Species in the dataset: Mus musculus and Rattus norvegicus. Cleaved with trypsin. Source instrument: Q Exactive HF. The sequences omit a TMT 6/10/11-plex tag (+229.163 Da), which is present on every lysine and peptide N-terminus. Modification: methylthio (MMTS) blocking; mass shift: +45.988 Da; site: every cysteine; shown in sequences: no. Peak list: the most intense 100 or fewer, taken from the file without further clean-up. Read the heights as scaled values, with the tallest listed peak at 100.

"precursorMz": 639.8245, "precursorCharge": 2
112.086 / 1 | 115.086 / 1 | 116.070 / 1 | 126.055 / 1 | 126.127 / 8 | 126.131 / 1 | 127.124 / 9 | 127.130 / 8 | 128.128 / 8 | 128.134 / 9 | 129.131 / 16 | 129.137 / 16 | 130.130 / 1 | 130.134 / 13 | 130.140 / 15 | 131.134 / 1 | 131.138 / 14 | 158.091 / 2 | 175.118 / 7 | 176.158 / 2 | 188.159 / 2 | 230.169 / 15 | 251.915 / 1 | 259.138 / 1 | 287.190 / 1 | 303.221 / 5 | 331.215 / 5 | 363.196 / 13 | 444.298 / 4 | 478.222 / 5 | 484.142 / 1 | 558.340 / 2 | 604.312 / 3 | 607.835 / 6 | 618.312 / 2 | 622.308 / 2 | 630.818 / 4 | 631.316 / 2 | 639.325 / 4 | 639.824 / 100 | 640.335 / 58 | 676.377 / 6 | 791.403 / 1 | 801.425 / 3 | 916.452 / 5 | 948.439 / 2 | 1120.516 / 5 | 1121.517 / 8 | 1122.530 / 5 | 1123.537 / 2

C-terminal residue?
The residue is arginine (R).

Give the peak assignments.
175.118 [y1], 363.196 [y3], 478.222 [y4], 948.439 [y8], 331.215 [b1], 444.298 [b2], 558.340 [b3], 801.425 [b5], 916.452 [b6], 158.091 [y1-NH3], 259.138 [y2-NH3], 303.221 [a1], 630.818 [p-H2O²⁺], 639.824 [p²⁺], 112.086 [immonium R-NH3], 230.169 [tag ion], 126.127 [reporter ion], 126.131 [reporter ion], 127.124 [reporter ion], 127.130 [reporter ion], 128.128 [reporter ion], 128.134 [reporter ion], 129.131 [reporter ion], 129.137 [reporter ion], 130.130 [reporter ion], 130.134 [reporter ion], 130.140 [reporter ion], 131.134 [reporter ion], 131.138 [reporter ion], 631.316 [p-H2O²⁺ 13C]

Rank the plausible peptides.
TLNQDDSTR (very strong, 99%)

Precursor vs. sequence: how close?
Error -5.5 ppm vs. calculated m/z 639.8280.

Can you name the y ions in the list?
y1, y3, y4 and y8.

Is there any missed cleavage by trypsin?
None.

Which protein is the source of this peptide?
Sp110 nuclear body protein (Sp110, Q3KRF1, Rattus norvegicus), residues 321 to 329.